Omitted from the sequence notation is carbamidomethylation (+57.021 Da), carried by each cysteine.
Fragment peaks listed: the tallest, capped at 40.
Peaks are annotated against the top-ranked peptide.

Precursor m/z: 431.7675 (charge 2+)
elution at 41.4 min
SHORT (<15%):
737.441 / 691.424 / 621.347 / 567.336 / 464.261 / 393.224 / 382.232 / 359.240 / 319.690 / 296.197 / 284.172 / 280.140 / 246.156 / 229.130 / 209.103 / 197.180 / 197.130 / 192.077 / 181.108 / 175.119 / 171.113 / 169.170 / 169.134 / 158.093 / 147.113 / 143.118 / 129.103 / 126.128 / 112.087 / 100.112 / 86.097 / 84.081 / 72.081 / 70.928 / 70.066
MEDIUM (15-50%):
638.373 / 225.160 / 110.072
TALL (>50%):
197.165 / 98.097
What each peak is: imm. V at 72.081; imm. L/I at 86.097; a1 at 98.097; imm. H at 110.072; imm. R-NH3 at 112.087; internal-VA-CO at 143.118; y1-NH3 at 158.093; internal-VA at 171.113; y1 at 175.119; internal-AH-CO at 181.108; a2 at 197.165; internal-AH at 209.103; b2 at 225.160; y2-NH3 at 229.130; y2 at 246.156; internal-AHA at 280.140; y5 2+ at 284.172; b3 at 296.197; y6 2+ at 319.690; y3 at 359.240; internal-AHAL at 393.224; y5 at 567.336; y6-NH3 at 621.347; y6 at 638.373; y7 at 737.441
Suggested sequence: [+26.0157]-VVAHALAR
ID confidence: 0.85
Alternatives: another sequence or form - 0.15
Modifications: an acetaldehyde adduct on the N-terminus; Calculated monoisotopic mass: 861.5185 Da; Error: +2.3 ppm; Bond coverage: 6 of 7

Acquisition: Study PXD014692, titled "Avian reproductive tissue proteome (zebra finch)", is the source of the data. The sample was sourced from Taeniopygia guttata. Recorded for this sample: run type: fraction series; extract: RIPA buffer protein extract, SDS-PAGE in-gel tryptic digest. Proteins were digested with trypsin. Instrument = Q Exactive; fragmentation = HCD.